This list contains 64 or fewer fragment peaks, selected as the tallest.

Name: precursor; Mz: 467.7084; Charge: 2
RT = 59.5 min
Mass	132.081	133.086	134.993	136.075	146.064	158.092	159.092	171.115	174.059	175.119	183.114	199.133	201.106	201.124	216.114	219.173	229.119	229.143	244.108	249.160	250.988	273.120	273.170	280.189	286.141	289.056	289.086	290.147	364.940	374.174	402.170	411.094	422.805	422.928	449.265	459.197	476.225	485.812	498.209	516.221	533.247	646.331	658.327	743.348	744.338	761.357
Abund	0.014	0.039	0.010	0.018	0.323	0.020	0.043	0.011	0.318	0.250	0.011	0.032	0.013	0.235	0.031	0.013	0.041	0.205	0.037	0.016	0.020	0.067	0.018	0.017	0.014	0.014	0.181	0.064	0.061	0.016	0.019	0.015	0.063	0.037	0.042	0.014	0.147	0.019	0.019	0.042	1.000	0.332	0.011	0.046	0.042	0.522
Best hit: (ac)-MDLGWDR
Chance of being right: 0.99
Could also be: none
Monoisotopic mass: 933.4015 Da | Precursor error: +0.8 ppm | Bonds covered: 6 of 6 | Protein match: Leucine-rich repeat-containing protein 56 (LRRC56, Q8IYG6) | Protein positions: 1-7 | Species: Homo sapiens | Neutral mass: 933.402 Da | Order taken from the database: none
Marked peaks:
  533.247 y4
  761.357 y6
  646.331 y5
  146.064 a1
  174.059 b1
  175.119 y1
  201.124 internal DL-CO
  289.086 b2
  476.225 y3
  273.120 y2-NH3
  290.147 y2
  743.348 y6-H2O
  159.092 imm(W)
  744.338 y6-NH3
  516.221 y4-NH3
  229.119 internal DL
  244.108 internal GW
  216.114 internal GW-CO
  158.092 y1-NH3
  402.170 b3
  374.174 a3
  286.141 internal DLG

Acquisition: organism=Homo sapiens. Cleavage enzyme: trypsin. The method of fragmentation was HCD.